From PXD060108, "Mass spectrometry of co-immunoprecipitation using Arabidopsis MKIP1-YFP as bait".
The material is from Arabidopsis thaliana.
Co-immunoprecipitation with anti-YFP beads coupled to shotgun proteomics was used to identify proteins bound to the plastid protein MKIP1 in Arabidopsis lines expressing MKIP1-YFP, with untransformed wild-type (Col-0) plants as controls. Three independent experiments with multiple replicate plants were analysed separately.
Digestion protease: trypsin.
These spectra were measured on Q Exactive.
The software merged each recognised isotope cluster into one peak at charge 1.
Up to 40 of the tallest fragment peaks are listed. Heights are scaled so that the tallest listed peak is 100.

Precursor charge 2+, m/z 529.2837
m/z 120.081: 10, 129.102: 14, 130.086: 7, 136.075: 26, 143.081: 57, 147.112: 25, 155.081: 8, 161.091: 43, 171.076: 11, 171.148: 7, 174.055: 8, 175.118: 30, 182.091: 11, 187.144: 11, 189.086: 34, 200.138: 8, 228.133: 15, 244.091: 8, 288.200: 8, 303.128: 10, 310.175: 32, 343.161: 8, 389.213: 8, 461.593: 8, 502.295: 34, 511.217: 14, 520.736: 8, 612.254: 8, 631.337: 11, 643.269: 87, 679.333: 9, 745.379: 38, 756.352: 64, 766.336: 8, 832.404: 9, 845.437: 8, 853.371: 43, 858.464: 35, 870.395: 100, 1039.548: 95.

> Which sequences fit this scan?
QAINELVDR (0.95)

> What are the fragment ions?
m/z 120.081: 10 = ?, 129.102: 14 = ?, 130.086: 7 = ?, 136.075: 26 = ?, 143.081: 57 = ?, 147.112: 25 = ?, 155.081: 8 = ?, 161.091: 43 = ?, 171.076: 11 = ?, 171.148: 7 = ?, 174.055: 8 = ?, 175.118: 30 = y1, 182.091: 11 = b2-H2O, 187.144: 11 = ?, 189.086: 34 = ?, 200.138: 8 = ?, 228.133: 15 = ?, 244.091: 8 = ?, 288.200: 8 = ?, 303.128: 10 = ?, 310.175: 32 = ?, 343.161: 8 = ?, 389.213: 8 = y3, 461.593: 8 = ?, 502.295: 34 = y4, 511.217: 14 = ?, 520.736: 8 = ?, 612.254: 8 = ?, 631.337: 11 = y5, 643.269: 87 = ?, 679.333: 9 = ?, 745.379: 38 = y6, 756.352: 64 = ?, 766.336: 8 = ?, 832.404: 9 = ?, 845.437: 8 = ?, 853.371: 43 = ?, 858.464: 35 = y7, 870.395: 100 = ?, 1039.548: 95 = ?.

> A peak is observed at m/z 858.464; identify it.
Identity of m/z 858.464: y7 - the last 7 residues (INELVDR), charge 1+.

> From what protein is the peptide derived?
Auxin transport protein BIG (BIG, Q9SRU2), residues 3278 to 3286 (not unique: other genes encoding it, 4).